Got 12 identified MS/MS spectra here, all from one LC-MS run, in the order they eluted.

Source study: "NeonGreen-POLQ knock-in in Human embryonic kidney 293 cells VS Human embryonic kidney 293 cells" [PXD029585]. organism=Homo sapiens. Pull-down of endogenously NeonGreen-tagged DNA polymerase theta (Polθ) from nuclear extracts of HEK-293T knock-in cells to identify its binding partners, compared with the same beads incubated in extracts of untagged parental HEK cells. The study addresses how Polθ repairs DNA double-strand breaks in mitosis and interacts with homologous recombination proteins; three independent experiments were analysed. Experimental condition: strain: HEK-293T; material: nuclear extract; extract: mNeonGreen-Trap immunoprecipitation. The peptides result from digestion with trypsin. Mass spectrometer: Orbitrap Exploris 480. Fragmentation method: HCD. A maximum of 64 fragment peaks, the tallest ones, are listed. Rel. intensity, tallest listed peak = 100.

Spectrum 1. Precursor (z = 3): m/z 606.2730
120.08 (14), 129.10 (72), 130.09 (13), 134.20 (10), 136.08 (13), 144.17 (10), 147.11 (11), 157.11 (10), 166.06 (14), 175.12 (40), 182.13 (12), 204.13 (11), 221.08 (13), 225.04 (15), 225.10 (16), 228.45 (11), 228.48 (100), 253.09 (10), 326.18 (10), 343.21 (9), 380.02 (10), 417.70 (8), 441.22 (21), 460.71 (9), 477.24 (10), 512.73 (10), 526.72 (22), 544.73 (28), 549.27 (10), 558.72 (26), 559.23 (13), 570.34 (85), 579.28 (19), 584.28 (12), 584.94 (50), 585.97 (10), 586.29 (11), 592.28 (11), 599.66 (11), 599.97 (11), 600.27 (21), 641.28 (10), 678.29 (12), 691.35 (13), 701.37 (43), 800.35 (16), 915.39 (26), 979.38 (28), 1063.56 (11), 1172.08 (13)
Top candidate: RGGTM[Oxidation]ETDDHMGGIPAR, high, 90%
Matched peaks: 570.34 y6, 701.37 y7, 175.12 y1, 979.38 b9, 915.39 b9-CH4SO, 558.72 b10²⁺, 600.27 precursor-H2O³⁺, 800.35 b8-CH4SO, 584.28 b6-CH4SO, 477.24 y9²⁺, 157.11 y1-H2O, 641.28 y12-NH3²⁺, 326.18 y3-NH3, 343.21 y3

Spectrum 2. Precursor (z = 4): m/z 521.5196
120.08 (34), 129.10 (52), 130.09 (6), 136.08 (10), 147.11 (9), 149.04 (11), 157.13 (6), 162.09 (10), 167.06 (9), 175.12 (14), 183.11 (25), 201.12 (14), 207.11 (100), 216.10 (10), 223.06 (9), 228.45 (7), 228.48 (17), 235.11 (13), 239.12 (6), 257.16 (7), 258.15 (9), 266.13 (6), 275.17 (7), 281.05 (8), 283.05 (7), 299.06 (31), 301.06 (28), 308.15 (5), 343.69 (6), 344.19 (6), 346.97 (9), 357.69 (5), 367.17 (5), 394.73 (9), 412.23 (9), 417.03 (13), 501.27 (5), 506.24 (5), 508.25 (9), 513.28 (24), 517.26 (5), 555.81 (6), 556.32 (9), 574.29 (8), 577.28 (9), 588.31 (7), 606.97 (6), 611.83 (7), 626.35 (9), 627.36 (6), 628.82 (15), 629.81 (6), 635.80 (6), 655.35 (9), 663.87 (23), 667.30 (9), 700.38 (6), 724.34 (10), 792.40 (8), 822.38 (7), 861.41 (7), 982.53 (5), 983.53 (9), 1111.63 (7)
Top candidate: HKPHDVISHEDGTLWRR, high, 90%
Matched peaks: 628.82 y10²⁺, 175.12 y1, 508.25 y8-NH3²⁺, 394.73 y6²⁺, 574.29 y14³⁺, 792.40 y13²⁺, 357.69 b6²⁺, 517.26 precursor-NH3⁴⁺, 308.15 b5²⁺

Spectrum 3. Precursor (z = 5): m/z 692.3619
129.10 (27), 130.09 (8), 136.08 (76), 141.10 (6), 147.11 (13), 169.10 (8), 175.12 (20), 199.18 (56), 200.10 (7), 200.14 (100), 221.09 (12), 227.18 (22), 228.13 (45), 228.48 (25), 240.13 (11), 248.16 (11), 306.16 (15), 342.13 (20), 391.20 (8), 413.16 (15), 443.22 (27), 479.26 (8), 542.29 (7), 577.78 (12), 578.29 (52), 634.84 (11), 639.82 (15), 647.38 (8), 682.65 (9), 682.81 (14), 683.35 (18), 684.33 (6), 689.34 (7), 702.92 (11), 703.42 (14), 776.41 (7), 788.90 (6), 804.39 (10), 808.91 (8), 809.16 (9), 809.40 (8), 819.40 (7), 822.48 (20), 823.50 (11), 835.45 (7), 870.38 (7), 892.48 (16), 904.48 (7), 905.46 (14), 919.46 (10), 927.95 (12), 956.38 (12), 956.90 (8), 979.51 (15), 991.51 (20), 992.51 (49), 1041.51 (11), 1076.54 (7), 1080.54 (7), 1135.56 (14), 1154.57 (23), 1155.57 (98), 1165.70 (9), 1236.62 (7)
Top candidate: LIISTPNQRNEKPTQSVSSPEATSGSTGSVEKK, high, 90%
Matched peaks: 199.18 a2, 129.10 y1-H2O, 227.18 b2, 892.48 y9, 979.51 y10, 147.11 y1, 647.38 y6, 130.09 y1-NH3, 904.48 b16²⁺, 689.34 y14²⁺, 835.45 y8, 1080.54 y11

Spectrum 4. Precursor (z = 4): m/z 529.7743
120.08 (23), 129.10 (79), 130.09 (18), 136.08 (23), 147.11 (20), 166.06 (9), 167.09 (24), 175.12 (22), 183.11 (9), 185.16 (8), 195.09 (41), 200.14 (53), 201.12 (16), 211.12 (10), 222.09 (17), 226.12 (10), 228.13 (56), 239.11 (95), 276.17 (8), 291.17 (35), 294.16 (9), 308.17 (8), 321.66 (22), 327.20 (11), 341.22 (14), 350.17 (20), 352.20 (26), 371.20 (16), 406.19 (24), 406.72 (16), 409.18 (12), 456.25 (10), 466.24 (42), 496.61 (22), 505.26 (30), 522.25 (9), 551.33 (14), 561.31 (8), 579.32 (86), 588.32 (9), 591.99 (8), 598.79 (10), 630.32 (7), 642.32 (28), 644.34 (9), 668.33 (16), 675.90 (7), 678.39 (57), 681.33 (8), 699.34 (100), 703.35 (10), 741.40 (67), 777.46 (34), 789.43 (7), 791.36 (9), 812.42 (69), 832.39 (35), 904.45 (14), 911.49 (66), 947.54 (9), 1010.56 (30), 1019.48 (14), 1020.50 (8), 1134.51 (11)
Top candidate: IDDLRYQIDDKPNNQIR, high, 90%
Matched peaks: 741.40 y6, 136.08 immonium Y, 175.12 y1, 668.33 y16³⁺, 201.12 a2, 371.20 y6²⁺, 904.45 b7, 644.34 y5

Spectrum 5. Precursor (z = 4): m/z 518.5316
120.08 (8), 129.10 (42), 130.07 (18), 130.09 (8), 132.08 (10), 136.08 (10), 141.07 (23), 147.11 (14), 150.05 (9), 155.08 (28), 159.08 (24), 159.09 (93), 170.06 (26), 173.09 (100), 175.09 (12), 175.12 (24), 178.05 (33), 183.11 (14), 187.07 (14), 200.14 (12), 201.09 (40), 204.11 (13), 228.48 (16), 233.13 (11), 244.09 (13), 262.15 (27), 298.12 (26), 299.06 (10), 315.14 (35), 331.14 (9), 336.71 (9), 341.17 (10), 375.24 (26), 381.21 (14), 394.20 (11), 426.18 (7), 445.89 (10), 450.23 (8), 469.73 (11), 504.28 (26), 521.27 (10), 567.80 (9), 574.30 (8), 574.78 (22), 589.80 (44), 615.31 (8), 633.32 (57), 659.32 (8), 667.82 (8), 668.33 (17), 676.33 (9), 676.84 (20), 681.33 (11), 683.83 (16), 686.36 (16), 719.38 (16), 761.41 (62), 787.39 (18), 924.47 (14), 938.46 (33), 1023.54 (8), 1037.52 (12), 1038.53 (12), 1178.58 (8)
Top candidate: GIRIPYPGRSPQDLASTSR, high, 90%
Matched peaks: 262.15 y2, 504.28 y18⁴⁺, 175.12 y1, 719.38 b13²⁺, 686.36 y13²⁺, 521.27 y5, 136.08 immonium Y, 450.23 y4

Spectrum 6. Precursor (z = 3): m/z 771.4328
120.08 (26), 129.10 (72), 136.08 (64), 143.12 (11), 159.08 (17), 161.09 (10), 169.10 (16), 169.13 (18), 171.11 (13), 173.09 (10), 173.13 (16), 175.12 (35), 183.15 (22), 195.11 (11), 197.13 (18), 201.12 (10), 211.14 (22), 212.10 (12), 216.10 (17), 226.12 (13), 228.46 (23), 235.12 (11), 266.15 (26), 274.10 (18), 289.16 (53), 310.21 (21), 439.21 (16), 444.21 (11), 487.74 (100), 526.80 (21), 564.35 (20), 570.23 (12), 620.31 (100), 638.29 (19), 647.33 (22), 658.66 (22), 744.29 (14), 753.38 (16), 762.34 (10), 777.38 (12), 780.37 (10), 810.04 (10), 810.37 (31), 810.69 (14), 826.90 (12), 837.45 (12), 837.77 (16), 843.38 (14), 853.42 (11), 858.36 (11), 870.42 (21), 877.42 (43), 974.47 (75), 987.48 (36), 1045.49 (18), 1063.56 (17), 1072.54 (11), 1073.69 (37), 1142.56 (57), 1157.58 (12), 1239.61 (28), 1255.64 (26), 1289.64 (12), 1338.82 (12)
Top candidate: IPVLSPKPAVAPPAPPSSSQLCR, high, 90%
Matched peaks: 487.74 y9²⁺, 620.31 y12²⁺, 974.47 y9, 1142.56 y11, 877.42 y8, 175.12 y1, 1239.61 y12, 266.15 int(APP), 183.15 a2, 211.14 b2, 310.21 b3, 564.35 int(PKPAVA), 197.13 int(PV), 169.13 int(PV-CO), 216.10 int(SQ), 169.10 int(PA), 173.13 int(LS-CO), 439.21 y8²⁺, 171.11 int(AV), 1338.82 b14, 195.11 int(PP), 143.12 int(AV-CO), 201.12 int(LS), 780.37 y7

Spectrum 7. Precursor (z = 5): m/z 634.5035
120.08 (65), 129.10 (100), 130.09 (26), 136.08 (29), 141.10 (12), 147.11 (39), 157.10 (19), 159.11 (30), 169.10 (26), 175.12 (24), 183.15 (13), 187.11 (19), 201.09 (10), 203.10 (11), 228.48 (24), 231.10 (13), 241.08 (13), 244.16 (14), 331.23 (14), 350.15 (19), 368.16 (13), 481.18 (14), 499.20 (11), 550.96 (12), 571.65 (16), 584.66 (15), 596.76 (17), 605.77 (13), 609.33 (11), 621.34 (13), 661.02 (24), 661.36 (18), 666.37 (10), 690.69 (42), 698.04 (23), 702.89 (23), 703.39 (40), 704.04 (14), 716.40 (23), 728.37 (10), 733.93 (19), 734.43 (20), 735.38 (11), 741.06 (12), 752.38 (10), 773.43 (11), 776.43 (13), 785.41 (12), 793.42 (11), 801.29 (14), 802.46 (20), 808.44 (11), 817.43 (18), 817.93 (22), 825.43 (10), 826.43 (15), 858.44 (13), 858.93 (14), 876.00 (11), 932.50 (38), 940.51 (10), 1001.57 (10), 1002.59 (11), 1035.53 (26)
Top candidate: ETHMMGNEEETEFHGLRFPLSHLDALK, high, 90%
Matched peaks: 129.10 y1-H2O, 120.08 immonium F, 147.11 y1, 130.09 y1-NH3, 661.02 y17³⁺, 802.46 y14²⁺, 734.43 y13²⁺ 13C, 733.93 y13²⁺, 350.15 b3-H2O, 704.04 y18³⁺, 331.23 y3, 801.29 b7, 481.18 b4-H2O, 231.10 b2, 368.16 b3, 499.20 b4, 203.10 a2, 876.00 y15²⁺, 940.51 y16²⁺

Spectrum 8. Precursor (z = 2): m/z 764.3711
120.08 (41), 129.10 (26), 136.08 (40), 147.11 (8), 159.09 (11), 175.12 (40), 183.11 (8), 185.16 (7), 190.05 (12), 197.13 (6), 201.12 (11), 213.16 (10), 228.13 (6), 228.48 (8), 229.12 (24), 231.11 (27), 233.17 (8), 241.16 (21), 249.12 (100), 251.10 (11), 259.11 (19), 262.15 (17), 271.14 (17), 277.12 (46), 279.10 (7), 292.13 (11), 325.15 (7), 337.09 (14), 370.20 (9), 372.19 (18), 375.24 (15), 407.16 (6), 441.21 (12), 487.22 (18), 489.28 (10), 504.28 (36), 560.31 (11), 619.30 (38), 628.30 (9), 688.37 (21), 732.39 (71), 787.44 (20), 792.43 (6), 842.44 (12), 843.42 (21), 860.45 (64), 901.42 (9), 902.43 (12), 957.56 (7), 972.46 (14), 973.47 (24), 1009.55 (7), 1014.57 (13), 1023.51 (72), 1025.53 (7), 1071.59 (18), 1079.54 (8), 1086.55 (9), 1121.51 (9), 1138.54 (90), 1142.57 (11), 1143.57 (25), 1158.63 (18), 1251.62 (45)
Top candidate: EFLDYQLDELSR, very high, 99%
Matched peaks: 249.12 a2, 1138.54 y9, 1023.51 y8, 732.39 y6, 860.45 y7, 277.12 b2, 1251.62 y10, 120.08 immonium F, 175.12 y1, 136.08 immonium Y, 619.30 y5, 504.28 y4, 229.12 int(LD), 843.42 y7-NH3, 259.11 b2-H2O, 487.22 b4-H2O, 372.19 b3-H2O, 262.15 y2, 375.24 y3, 842.44 y7-H2O, 201.12 int(LS), 292.13 int(YQ), 251.10 int(DY-CO), 1121.51 y9-NH3, 183.11 int(LS-H2O), 279.10 int(DY), 407.16 int(DYQ)

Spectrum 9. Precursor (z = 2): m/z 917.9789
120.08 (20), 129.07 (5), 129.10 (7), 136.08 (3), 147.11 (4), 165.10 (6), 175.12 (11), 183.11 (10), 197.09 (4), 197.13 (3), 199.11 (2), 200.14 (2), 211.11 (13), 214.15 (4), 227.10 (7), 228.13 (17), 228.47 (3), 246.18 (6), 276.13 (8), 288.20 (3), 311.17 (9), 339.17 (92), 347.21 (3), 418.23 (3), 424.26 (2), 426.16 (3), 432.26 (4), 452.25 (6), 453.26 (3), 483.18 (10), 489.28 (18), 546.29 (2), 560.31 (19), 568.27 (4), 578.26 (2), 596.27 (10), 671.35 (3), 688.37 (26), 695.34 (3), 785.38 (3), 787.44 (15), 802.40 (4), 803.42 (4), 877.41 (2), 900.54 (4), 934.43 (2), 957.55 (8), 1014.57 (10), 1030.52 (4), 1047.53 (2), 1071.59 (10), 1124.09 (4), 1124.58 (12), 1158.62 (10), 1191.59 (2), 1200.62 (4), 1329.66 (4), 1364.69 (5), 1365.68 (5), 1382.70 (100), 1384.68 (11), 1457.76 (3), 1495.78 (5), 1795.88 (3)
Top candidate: QFNRM[Oxidation]RQLANQTVGR, high, 90%
Matched peaks: 120.08 immonium F, 560.31 y5, 175.12 y1, 276.13 b2, 432.26 y4

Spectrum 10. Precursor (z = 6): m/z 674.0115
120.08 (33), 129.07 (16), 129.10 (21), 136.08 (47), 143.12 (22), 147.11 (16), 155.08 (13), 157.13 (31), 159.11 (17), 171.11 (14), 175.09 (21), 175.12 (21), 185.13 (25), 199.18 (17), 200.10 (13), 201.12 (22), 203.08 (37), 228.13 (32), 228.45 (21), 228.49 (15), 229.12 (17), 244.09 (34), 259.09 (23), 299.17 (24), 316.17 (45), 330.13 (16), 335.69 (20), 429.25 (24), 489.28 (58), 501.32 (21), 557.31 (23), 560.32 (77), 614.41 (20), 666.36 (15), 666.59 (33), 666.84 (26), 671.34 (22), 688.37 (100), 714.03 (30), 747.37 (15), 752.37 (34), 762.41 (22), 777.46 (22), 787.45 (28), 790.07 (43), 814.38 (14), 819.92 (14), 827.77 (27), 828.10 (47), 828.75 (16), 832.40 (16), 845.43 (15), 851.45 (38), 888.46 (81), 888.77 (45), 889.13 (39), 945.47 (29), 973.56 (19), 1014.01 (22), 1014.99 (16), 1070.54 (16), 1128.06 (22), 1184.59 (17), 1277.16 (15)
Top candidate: MALIQMGSVEEAVQALIDLHNHDLGENHHLRVSFSK, high, 90%
Matched peaks: 888.46 y15²⁺, 828.10 y21³⁺ 13C, 316.17 b3, 790.07 y20³⁺, 851.45 y22³⁺, 203.08 b2, 752.37 y19³⁺, 120.08 immonium F, 714.03 y18³⁺, 945.47 y16²⁺, 827.77 y21³⁺, 429.25 b4, 299.17 int(AVQ), 557.31 b5, 1128.06 y19²⁺, 1014.01 y17²⁺, 762.41 y13²⁺, 175.09 a2, 129.10 y1-H2O, 973.56 y8, 1184.59 y20²⁺, 330.13 int(EEA), 147.11 y1, 1070.54 y18²⁺, 832.40 b8, 819.92 y14²⁺

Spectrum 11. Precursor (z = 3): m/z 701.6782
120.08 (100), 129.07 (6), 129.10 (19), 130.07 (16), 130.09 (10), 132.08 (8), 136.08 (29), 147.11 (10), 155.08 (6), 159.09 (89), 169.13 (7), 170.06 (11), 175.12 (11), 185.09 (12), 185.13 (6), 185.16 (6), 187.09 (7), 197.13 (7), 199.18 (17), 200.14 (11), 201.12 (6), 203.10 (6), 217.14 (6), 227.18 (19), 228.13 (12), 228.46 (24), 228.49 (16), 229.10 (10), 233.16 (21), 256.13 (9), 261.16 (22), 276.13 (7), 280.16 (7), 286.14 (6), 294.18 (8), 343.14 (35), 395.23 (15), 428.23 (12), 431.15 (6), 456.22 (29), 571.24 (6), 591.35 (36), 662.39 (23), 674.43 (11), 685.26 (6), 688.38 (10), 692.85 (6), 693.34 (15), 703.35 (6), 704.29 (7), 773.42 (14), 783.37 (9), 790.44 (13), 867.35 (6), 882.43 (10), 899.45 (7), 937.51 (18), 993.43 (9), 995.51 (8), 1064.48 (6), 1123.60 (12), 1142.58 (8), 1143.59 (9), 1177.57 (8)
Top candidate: TTAWEDYIWFQAPVTFK, very high, 99%
Matched peaks: 120.08 immonium F, 159.09 immonium W, 591.35 y5, 136.08 immonium Y, 662.39 y6, 129.10 y1-H2O, 937.51 y8, 395.23 y3, 773.42 y7-NH3, 790.44 y7, 185.09 b2-H2O, 1123.60 y9, 130.09 y1-NH3, 147.11 y1, 256.13 b3-H2O, 294.18 y2, 704.29 b6, 197.13 int(PV), 169.13 int(PV-CO), 276.13 int(FQ), 867.35 b7, 201.12 int(VT), 203.10 b2, 431.15 int(WED)

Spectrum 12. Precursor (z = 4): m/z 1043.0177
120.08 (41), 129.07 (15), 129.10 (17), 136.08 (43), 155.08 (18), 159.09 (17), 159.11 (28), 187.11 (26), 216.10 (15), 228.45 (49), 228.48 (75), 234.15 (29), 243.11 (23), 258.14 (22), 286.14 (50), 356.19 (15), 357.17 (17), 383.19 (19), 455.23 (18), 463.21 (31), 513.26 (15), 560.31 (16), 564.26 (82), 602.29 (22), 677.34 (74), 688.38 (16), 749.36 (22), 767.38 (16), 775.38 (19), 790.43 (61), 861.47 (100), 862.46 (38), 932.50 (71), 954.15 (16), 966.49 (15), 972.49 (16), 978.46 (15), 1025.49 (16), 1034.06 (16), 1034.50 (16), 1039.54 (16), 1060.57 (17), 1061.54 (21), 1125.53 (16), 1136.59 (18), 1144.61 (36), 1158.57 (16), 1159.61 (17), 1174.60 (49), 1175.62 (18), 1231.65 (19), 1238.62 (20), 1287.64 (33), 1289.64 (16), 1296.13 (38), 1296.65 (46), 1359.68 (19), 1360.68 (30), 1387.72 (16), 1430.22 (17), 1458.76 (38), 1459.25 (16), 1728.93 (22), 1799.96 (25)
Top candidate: SVASQFFTQEEGPGIDGMTTSERVVDLLNQAALITNDSK, high, 90%
Matched peaks: 861.47 y8, 564.26 y5, 677.34 y6, 932.50 y9, 790.43 y7, 286.14 int(GID), 1174.60 y11, 120.08 immonium F, 1296.13 y24²⁺, 1144.61 y21²⁺, 1287.64 y24-NH3²⁺, 463.21 y4, 234.15 y2, 159.11 a2, 187.11 b2, 243.11 int(NQ), 258.14 b3, 602.29 b6-H2O, 749.36 b7-H2O, 1238.62 y23²⁺, 383.19 int(PGID), 455.23 b5-H2O, 155.08 int(GP), 129.10 y1-H2O, 1060.57 y10, 1125.53 b10, 972.49 y28³⁺, 767.38 b7, 216.10 int(SQ), 356.19 int(LNQ), 978.46 b9-H2O